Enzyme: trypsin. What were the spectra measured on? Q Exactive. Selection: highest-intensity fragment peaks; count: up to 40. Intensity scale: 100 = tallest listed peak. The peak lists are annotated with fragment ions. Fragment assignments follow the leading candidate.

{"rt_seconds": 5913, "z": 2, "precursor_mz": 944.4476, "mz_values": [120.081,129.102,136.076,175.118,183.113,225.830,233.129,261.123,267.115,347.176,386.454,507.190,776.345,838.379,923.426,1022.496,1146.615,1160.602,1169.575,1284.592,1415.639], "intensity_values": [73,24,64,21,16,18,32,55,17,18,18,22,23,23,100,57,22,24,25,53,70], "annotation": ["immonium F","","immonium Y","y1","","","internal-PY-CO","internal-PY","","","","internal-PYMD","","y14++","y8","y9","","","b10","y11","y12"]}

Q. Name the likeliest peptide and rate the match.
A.
#1 VLPYMDFVFGNETEAR	0.99

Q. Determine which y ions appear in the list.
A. y1, y8, y9, y11, y12 and y14.